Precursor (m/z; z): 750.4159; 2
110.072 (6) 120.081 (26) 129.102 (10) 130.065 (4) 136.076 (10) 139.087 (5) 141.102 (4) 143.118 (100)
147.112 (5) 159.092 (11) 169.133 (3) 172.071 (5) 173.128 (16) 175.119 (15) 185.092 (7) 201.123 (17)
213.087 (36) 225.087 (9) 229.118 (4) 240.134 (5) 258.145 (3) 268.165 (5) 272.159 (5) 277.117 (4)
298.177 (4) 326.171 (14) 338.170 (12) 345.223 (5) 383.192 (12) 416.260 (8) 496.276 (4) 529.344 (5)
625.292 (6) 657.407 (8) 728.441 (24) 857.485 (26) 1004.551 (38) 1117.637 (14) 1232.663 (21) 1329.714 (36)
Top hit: [+57.0215]-LPDIFEAQIAGLR (85%)
Elemental formula: C68H110N18O20
Calculated monoisotopic mass: 1498.8144 Da
Intensity explained: 78%
Bonds covered: 11 of 12
Protein's organism: Homo sapiens
Measured neutral mass: 1498.817 Da
Stretches of unproven order: G11-L12
Explained peaks: a1 143.118 | y9 1004.551 | int. PD 213.087 | y12 1329.714 | imm. F 120.081 | y8 857.485 | y7 728.441 | y11 1232.663 | int. DI-CO 201.123 | y1 175.119 | y10 1117.637 | int. PDI 326.171 | b3 383.192 | y4 416.260 | y6 657.407 | int. PD-CO 185.092 | b2 268.165 | y3 345.223 | y5 529.344 | b4 496.276 | int. FE 277.117 | int. DI 229.118

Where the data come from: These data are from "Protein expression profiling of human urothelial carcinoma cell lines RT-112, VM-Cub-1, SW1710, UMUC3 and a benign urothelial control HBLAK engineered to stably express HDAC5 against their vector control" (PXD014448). Sample from Homo sapiens. Experimental condition: strain: RT-112; material: cultured cells; genotype: empty vector control; health: urothelial carcinoma; medium: DMEM GlutaMAX with 10% fetal calf serum. Cleavage enzyme: trypsin. Mass spectrometer Q Exactive, fragmentation HCD.